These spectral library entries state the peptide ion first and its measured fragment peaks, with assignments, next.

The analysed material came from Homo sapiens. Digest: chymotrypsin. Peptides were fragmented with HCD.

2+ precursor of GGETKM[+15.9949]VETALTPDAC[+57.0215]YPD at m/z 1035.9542
178.319 <403>
213.087 <101> <y2-H2O+>
231.098 <999> <y2+>
284.124 <168> <PDA internal>
301.151 <37>
324.101 <24> <C[+57.0215]Y internal>
345.141 <25> <b4+>
353.146 <110>
385.172 <32> <TPDA internal>
387.134 <32>
394.161 <200> <y3+>
395.139 <24> <AC[+57.0215]Y internal>
416.160 <53>
417.198 <27>
444.155 <151> <PDAC[+57.0215] internal>
445.173 <38>
454.194 <36>
473.236 <28> <b5+>
507.209 <223>
516.210 <98>
545.204 <41>
550.197 <50>
579.224 <93>
607.219 <215> <y5-H2O+>
617.258 <29>
617.803 <35> <b12++>
620.271 <36> <b6+>
680.271 <33>
703.345 <39>
708.266 <58>
719.340 <60> <b7+>
746.299 <30>
780.289 <58>
832.389 <28>
837.309 <229> <y7+>
848.382 <49> <b8+>
890.465 <26>
938.357 <79> <y8+>
949.430 <35> <b9+>
1002.457 <27> <b10-H2O+>
1005.476 <26>
1020.468 <74> <b10+>
1069.553 <46> <b11-CH4SO+>
1100.546 <26>
1115.544 <44> <b11-H2O+>
1117.556 <68>
1133.552 <152> <b11+>
1152.588 <45>
1170.601 <114> <b12-CH4SO+>
1190.654 <37>
1198.578 <32>
1200.592 <58>
1216.590 <121> <b12-H2O+>
1218.601 <135>
1234.599 <287> <b12+>
1517.717 <37> <b15+>
1521.773 <32>
1613.747 <25> <b16-CH4SO+>
1677.749 <43> <b16+>
1768.796 <37>
1776.814 <31> <b17-CH4SO+>
1777.818 <41> <b17-CH4SO+ M+1>
1823.812 <24>
1840.811 <65> <b17+>
Confidence: 0.99